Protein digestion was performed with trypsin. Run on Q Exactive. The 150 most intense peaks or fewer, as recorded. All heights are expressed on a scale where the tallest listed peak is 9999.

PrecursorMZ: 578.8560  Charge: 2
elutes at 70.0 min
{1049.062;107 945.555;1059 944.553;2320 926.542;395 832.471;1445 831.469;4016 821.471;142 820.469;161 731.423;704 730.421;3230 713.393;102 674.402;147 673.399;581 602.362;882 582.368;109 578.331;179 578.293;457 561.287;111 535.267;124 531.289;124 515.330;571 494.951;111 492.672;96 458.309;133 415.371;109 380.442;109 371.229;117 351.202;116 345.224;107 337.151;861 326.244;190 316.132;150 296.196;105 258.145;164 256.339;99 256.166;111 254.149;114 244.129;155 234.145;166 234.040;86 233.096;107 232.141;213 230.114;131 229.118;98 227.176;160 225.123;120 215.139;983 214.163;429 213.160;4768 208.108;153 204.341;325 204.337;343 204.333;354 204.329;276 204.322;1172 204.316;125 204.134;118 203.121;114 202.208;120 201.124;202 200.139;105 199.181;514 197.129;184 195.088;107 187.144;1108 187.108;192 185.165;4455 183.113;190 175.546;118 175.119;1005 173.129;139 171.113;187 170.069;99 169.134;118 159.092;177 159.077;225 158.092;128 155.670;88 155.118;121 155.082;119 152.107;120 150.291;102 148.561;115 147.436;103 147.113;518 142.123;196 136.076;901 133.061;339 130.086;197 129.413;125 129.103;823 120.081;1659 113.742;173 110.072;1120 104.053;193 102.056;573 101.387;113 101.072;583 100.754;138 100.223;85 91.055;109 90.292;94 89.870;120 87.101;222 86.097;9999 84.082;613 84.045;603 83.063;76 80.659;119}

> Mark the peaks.
  86.097 imm(L/I)
  87.101 imm(L/I) 13C
  158.092 y1-NH3
  159.077 internal-TG
  171.113 internal-GL
  175.119 y1
  185.165 a2
  187.144 internal-IT-CO
  197.129 internal-IT-H2O
  199.181 internal-LI-CO
  213.160 b2
  214.163 b2 13C
  215.139 internal-IT
  227.176 internal-LI
  230.114 internal-TGA
  232.141 y2
  258.145 internal-SGL
  326.244 b3
  345.224 y3
  371.229 internal-SGLL
  458.309 y4
  515.330 y5
  602.362 y6
  673.399 y7
  674.402 y7 13C
  713.393 y8-NH3
  730.421 y8
  731.423 y8 13C
  831.469 y9
  832.471 y9 13C
  926.542 y10-H2O
  944.553 y10
  945.555 y10 13C

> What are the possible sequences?
VLITGASGLLGR
Est. probability: 99%
Not ruled out: -